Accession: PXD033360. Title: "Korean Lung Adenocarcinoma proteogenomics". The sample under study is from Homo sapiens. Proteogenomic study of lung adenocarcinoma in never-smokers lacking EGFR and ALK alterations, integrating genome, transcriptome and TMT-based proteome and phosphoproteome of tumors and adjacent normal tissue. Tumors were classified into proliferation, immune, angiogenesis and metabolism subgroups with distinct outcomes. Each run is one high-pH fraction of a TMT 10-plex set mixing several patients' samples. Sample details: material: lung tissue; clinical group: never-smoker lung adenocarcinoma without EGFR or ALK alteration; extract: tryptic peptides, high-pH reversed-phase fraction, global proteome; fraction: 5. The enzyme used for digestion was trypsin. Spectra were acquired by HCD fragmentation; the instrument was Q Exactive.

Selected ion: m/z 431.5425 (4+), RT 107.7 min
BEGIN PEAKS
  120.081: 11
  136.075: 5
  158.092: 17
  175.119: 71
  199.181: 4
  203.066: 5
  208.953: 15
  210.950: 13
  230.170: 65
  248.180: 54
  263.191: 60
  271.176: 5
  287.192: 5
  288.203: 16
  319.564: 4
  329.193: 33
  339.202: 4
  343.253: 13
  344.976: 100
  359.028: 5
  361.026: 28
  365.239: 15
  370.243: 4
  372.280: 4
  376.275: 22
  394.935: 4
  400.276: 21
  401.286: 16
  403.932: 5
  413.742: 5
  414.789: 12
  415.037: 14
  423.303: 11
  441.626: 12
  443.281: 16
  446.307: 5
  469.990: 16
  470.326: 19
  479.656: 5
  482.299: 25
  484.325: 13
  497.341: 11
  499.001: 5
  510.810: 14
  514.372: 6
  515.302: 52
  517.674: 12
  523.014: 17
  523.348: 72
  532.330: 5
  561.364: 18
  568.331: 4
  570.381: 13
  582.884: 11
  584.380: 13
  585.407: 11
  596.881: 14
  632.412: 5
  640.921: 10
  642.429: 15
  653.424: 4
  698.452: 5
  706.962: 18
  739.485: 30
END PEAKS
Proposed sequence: [+229.1629]-GLAK[+229.1629]RPGALLLR
Match probability: 99%
Next best: none
Modified residues: a TMT 6/10/11-plex tag on the N-terminus and a TMT 6/10/11-plex tag on K4
Calculated mass: 1722.1398 Da
Explained intensity: 34%
Bond coverage: 10 of 11
Taxon: Homo sapiens
Measured neutral mass: 1722.141 Da
Annotated peaks:
BEGIN PEAKS
  120.081: 11 (none)
  136.075: 5 (none)
  158.092: 17 (y1-NH3+)
  175.119: 71 (y1+)
  199.181: 4 (none)
  203.066: 5 (none)
  208.953: 15 (none)
  210.950: 13 (none)
  230.170: 65 (cleaved tag)
  248.180: 54 (none)
  263.191: 60 (none)
  271.176: 5 (y2-NH3+)
  287.192: 5 (b1+)
  288.203: 16 (y2+)
  319.564: 4 (none)
  329.193: 33 (none)
  339.202: 4 (int PGAL)
  343.253: 13 (none)
  344.976: 100 (none)
  359.028: 5 (none)
  361.026: 28 (none)
  365.239: 15 (none)
  370.243: 4 (y7++)
  372.280: 4 (a2+)
  376.275: 22 (none)
  394.935: 4 (none)
  400.276: 21 (b2+)
  401.286: 16 (y3+)
  403.932: 5 (b8+++)
  413.742: 5 (none)
  414.789: 12 (b4++)
  415.037: 14 (none)
  423.303: 11 (none)
  441.626: 12 (b9+++)
  443.281: 16 (none)
  446.307: 5 (none)
  469.990: 16 (none)
  470.326: 19 (none)
  479.656: 5 (y11+++)
  482.299: 25 (none)
  484.325: 13 (b5-NH3++)
  497.341: 11 (y4-NH3+)
  499.001: 5 (none)
  510.810: 14 (none)
  514.372: 6 (y4+)
  515.302: 52 (none)
  517.674: 12 (none)
  523.014: 17 (none)
  523.348: 72 (none)
  532.330: 5 (none)
  561.364: 18 (b7-NH3++)
  568.331: 4 (none)
  570.381: 13 (none)
  582.884: 11 (none)
  584.380: 13 (none)
  585.407: 11 (y5+)
  596.881: 14 (b8-NH3++)
  632.412: 5 (none)
  640.921: 10 (none)
  642.429: 15 (y6+)
  653.424: 4 (b9-NH3++)
  698.452: 5 (none)
  706.962: 18 (none)
  739.485: 30 (y7+)
END PEAKS